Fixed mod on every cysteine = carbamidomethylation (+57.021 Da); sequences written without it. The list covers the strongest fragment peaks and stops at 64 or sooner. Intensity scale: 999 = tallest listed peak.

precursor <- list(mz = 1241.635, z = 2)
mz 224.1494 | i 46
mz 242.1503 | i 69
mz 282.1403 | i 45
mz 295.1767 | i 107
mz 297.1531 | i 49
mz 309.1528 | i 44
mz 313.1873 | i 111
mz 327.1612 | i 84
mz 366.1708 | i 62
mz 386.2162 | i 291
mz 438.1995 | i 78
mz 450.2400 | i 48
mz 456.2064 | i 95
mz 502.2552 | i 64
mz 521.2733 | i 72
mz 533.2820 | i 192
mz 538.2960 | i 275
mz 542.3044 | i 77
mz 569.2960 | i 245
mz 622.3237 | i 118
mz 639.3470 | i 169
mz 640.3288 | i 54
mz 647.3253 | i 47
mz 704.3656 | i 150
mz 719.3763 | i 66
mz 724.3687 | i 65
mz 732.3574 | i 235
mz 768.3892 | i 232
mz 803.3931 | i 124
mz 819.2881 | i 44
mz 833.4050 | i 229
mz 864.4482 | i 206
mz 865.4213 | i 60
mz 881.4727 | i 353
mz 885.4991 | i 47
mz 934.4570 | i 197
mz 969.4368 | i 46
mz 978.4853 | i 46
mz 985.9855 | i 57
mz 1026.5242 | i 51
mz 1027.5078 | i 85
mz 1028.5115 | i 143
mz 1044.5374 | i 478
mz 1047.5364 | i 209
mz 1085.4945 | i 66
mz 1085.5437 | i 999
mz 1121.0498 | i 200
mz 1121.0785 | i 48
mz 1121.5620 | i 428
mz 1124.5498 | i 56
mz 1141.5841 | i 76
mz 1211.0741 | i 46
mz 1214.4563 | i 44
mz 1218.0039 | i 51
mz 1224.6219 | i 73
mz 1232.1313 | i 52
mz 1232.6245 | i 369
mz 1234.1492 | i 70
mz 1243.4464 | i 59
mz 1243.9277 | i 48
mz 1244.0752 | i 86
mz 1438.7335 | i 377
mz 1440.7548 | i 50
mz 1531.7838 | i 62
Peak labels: 386.2162 = y3, 533.2820 = y4, 647.3253 = y5, 833.4050 = y6, 934.4570 = y7, 1047.5364 = y8, 1438.7335 = y11, 1085.5437 = y18²⁺, 242.1503 = b2, 313.1873 = b3, 538.2960 = b6, 639.3470 = b7, 768.3892 = b8, 881.4727 = b9, 1044.5374 = b10, 1141.5841 = b11, 1028.5115 = y17-NH3²⁺, 295.1767 = b3-H2O, 450.2400 = b5-NH3, 521.2733 = b6-NH3, 622.3237 = b7-NH3, 864.4482 = b9-NH3, 1026.5242 = b10-H2O, 1027.5078 = b10-NH3, 1531.7838 = b14-NH3, 1232.6245 = precursor-H2O²⁺, 456.2064 = PGATE internal, 569.2960 = PGATEL internal
Shortlist:
  QIAPGATELYPFFITWNFPNR | near certain, 99%
Mods: none
Chemical formula: C120H168N28O30
Monoisotopic mass: 2481.2481 Da
Precursor neutral mass: 2481.255 Da

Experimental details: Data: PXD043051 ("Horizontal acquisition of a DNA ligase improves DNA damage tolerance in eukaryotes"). Sample source (organism): Adineta vaga. The sample: material: whole animal soluble protein extract. Digest: trypsin. Instrument: timsTOF Pro.